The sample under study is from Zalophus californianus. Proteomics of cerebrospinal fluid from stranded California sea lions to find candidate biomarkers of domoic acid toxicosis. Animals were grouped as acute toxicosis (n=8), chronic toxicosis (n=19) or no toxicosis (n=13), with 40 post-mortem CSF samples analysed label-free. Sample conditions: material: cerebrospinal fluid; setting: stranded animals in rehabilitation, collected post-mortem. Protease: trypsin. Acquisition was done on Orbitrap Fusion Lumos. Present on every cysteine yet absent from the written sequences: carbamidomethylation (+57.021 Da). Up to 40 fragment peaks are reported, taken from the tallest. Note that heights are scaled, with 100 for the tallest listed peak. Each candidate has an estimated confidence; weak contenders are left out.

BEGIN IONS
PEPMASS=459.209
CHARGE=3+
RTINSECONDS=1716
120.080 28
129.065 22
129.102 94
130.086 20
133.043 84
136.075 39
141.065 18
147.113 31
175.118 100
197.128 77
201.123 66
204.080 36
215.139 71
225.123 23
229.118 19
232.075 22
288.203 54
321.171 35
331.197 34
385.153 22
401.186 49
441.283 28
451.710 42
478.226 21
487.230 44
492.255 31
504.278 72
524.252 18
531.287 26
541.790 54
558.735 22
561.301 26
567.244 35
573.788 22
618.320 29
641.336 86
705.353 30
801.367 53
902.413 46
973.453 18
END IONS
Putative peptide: ELCATCHSELR [firm]
Formula: C54H90N18O20S2 | Monoisotopic mass: 1374.6020 Da | Matched intensity: 57% | Bond coverage: 8 of 10 | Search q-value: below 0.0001 | From protein: Sulfhydryl oxidase (QSOX1, A0A6J2ES96) | Residues: 506-516 | Taxon: Zalophus californianus | Measured neutral mass: 1374.605 Da
Annotation: y1+ 175.118; y5+ 641.336; imm. C(cam) 133.043; y4+ 504.278; a2+ 215.139; y2+ 288.203; y6+ 801.367; y6++ 401.186; y7+ 902.413; y8++ 487.230; y7++ 451.710; internal CA-CO 204.080; y5++ 321.171; y9++ 567.244; b2-H2O+ 225.123; internal CA 232.075; b3-H2O+ 385.153; y9-NH3++ 558.735; y8-H2O++ 478.226; y8+ 973.453